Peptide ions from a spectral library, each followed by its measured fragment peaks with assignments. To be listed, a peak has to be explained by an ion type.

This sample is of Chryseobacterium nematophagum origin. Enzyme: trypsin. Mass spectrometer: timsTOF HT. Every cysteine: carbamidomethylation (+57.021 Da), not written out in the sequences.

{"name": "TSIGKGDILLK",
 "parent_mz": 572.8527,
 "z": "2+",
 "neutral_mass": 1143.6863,
 "peaks": [[284.163, 4, "b3-H2O"], [286.140, 5, "GDI internal"], [341.178, 4, "b4-H2O"], [373.280, 11, "y3"], [385.240, 7, "y7-NH3²⁺"], [486.365, 9, "y4"], [640.404, 7, "y6-H2O"], [658.413, 31, "y6"], [772.419, 32, "b8"], [786.511, 23, "y7"], [825.511, 11, "y8-H2O"], [843.528, 11, "y8"], [885.503, 21, "b9"], [956.613, 21, "y9"], [1043.652, 14, "y10"], [1144.696, 100, "p"]]}
Certainty: 0.99

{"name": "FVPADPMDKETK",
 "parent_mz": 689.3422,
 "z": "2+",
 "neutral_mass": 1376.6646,
 "peaks": [[247.141, 1, "b2"], [284.127, 2, "PAD internal"], [472.226, 2, "PMDK internal"], [482.225, 3, "y8²⁺"], [505.295, 3, "y4"], [601.266, 3, "PMDKE internal"], [615.810, 3, "y11²⁺"], [627.250, 3, "PADPMD internal"], [751.371, 2, "y6"], [830.415, 1, "y7-H2O"], [848.418, 28, "y7"], [963.447, 9, "y8"], [1034.485, 6, "y9"], [1113.518, 5, "y10-H2O"], [1130.522, 1, "b10"], [1131.538, 100, "y10"]]}
Certainty: 0.99